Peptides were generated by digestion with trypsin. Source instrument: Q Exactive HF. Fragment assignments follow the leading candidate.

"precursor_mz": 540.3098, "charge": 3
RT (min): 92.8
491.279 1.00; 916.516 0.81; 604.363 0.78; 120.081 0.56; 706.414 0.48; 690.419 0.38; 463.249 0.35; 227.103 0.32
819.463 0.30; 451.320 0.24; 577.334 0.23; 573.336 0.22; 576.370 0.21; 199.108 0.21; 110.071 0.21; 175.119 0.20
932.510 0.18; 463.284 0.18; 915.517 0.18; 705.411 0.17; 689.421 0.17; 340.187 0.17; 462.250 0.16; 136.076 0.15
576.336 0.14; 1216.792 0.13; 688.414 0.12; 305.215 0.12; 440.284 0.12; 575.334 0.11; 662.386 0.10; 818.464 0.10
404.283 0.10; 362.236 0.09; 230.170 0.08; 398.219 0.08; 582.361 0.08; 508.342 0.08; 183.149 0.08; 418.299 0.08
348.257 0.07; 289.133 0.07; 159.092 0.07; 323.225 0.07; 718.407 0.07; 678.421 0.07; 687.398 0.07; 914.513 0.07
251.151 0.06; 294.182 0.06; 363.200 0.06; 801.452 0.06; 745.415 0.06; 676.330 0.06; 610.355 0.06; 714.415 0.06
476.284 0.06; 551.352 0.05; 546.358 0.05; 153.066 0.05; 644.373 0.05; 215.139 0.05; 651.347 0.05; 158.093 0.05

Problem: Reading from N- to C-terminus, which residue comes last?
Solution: R, arginine.

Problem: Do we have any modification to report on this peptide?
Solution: Yes. Reportable: a TMTpro tag on the N-terminus.

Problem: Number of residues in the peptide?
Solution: Its length is 12 residues.

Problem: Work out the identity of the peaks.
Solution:
158.093  y1-17
175.119  y1
289.133  y2-17
305.215  intact tag
340.187  int PEL
362.236  b1
462.250  y4
463.284  a2
491.279  b2
575.334  y5
576.370  a3
604.363  b3
687.398  b4-18
688.414  y6
705.411  b4
914.513  y8

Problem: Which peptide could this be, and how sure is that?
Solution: (+304.21)-GEITPELLGVMR
Estimated confidence: near certain

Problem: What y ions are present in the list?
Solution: y1, y4, y5, y6 and y8.

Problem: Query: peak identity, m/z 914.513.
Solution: The signal at m/z 914.513 corresponds to y8, namely the last 8 residues (PELLGVMR), charge 1+.